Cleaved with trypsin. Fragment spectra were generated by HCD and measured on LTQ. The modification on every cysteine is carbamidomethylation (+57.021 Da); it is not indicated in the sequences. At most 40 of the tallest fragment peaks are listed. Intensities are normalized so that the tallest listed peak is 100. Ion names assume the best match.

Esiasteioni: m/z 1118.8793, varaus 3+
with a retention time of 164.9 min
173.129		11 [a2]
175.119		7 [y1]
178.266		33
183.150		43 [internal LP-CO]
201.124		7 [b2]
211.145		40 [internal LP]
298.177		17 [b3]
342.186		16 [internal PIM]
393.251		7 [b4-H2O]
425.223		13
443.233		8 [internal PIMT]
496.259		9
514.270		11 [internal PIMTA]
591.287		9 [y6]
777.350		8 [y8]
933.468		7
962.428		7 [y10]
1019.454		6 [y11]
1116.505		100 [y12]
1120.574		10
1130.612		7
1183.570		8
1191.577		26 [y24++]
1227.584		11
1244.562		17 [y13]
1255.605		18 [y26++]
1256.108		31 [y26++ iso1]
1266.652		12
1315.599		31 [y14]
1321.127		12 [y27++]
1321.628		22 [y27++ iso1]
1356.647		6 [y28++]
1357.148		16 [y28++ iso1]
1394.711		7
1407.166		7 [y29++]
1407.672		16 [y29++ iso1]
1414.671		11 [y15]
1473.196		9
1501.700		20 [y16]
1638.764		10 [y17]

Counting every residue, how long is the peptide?
34 residues long.

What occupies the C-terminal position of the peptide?
R, arginine.

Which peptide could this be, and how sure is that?
SLPIMTAMGAPVIFDATHSVAQPGGQGESSGGQR
Confidence in the match: secure
Competing matches: none

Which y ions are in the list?
y1, y6, y8, y10, y11, y12, y13, y14, y15, y16, y17, y24, y26, y27, y28 and y29.